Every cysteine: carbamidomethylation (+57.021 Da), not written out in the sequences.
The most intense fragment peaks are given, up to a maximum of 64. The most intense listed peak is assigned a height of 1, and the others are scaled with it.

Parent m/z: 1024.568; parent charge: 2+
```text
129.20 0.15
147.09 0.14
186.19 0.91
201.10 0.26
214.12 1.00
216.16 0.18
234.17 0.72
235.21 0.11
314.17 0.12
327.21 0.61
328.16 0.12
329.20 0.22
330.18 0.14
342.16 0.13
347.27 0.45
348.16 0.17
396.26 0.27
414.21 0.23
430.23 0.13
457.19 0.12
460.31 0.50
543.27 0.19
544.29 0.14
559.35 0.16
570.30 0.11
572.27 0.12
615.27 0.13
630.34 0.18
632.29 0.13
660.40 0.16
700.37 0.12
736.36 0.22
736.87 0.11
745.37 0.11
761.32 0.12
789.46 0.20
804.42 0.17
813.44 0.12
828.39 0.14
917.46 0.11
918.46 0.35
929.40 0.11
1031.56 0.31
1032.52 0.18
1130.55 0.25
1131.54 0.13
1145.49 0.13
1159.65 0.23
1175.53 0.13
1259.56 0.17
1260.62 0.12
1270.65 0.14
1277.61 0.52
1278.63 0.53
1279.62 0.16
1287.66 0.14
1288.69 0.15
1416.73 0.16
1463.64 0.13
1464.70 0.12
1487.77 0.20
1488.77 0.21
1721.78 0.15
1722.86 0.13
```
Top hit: NVLSFAEQKLEETVLLSK (0.99)
Modified residues: none; Theoretical neutral mass: 2047.1201 Da; Bond coverage: 16 of 17; Order not shown by the fragments: N1-V2
Annotation: 147.09 = y(1); 186.19 = a(2); 214.12 = b(2); 216.16 = y(2)-H2O; 234.17 = y(2); 327.21 = b(3); 329.20 = y(3)-H2O; 347.27 = y(3); 396.26 = b(4)-H2O; 414.21 = b(4); 460.31 = y(4); 543.27 = b(5)-H2O; 559.35 = y(5); 615.27 = b(6)-NH3; 630.34 = b(11)++; 632.29 = b(6); 660.40 = y(6); 745.37 = b(13)++; 761.32 = b(7); 789.46 = y(7); 918.46 = y(8); 1031.56 = y(9); 1032.52 = y(9) 13C; 1130.55 = b(10); 1131.54 = b(10) 13C; 1159.65 = y(10); 1259.56 = b(11); 1260.62 = b(11) 13C; 1287.66 = y(11); 1416.73 = y(12); 1487.77 = y(13); 1488.77 = y(13) 13C; 1721.78 = y(15); 1722.86 = y(15) 13C

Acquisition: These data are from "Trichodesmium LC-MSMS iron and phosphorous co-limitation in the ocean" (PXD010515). Organism(s): Trichodesmium erythraeum IMS101. Sample details: strain: IMS101. Digested with trypsin. These spectra were measured on Orbitrap Fusion. Fragment m/z values are accurate only to about 0.5.